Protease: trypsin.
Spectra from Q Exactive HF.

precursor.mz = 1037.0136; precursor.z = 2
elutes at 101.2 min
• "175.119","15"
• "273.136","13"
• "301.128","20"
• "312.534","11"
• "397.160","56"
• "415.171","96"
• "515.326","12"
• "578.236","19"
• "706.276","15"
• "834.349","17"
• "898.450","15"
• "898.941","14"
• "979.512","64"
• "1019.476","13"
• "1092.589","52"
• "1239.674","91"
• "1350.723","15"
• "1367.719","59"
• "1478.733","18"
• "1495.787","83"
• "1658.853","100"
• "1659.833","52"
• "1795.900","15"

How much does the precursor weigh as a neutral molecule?
2072.013 Da, the result of (m/z minus 1.00728) times 2.

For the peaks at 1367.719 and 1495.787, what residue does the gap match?
Difference 128.068, in line with glutamine (Q) (residue mass 128.059).

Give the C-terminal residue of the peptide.
R (arginine).

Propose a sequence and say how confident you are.
NYHYQQFITAYENLLR
Probability: 99%

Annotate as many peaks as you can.
| m/z | ion |
|---|---|
| 175.119 | y1+ |
| 301.128 | int(YH) |
| 397.160 | b3-H2O+ |
| 415.171 | b3+ |
| 515.326 | y4+ |
| 578.236 | b4+ |
| 834.349 | b6+ |
| 898.450 | y14++ |
| 979.512 | y8+ |
| 1092.589 | y9+ |
| 1239.674 | y10+ |
| 1350.723 | y11-NH3+ |
| 1367.719 | y11+ |
| 1478.733 | y12-NH3+ |
| 1495.787 | y12+ |
| 1658.853 | y13+ |
| 1795.900 | y14+ |

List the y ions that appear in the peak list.
y1, y4, y8, y9, y10, y11, y12, y13 and y14.

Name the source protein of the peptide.
Dextranase (dexA, Q54443), residues 576 to 591.

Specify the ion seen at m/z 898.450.
m/z 898.450: y14++, the last 14 residues (HYQQFITAYENLLR), charge 2+.